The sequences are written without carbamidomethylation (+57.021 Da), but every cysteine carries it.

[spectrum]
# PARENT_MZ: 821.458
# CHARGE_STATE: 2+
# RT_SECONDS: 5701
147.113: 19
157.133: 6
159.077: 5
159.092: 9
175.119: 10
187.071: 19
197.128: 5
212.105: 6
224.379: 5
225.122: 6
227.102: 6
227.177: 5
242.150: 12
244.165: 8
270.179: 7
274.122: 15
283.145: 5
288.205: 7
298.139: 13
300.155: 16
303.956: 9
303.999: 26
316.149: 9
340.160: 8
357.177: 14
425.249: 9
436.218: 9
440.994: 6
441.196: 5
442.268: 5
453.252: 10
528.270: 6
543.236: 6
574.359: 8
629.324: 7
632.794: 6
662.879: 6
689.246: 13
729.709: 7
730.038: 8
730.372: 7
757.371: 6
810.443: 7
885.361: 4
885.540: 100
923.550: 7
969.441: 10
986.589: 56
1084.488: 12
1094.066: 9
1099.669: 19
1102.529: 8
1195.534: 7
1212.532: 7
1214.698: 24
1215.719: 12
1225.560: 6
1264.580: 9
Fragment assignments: 885.540 [y8], 986.589 [y9], 1214.698 [y11], 147.113 [y1], 1099.669 [y10], 187.071 [b2], 300.155 [b3], 357.177 [LQD internal], 242.150 [LQ internal], 574.359 [y5], 757.371 [b7], 662.879 [y12-H2O++], 543.236 [b5], 227.177 [LI internal], 159.077 [a2]
Best match: GELQDLTPTINSLIK
Est. probability: 0.99
Modified residues: none; Explained intensity: 47%; Backbone bonds with an ion: 8 of 14; Protein: eIF-2-alpha kinase GCN2 (EIF2AK4, E1BAL6); Residues: 1265-1279; Observed mass: 1640.901 Da; Order not fixed by the main ion series: G1-E2, P8-I10, N11-I14

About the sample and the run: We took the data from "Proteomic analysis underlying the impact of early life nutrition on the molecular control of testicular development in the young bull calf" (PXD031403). Source species: Bos taurus. Sample conditions: material: testes parenchyma. Digested with trypsin. Fragmentation was carried out by HCD, with Q Exactive as the instrument.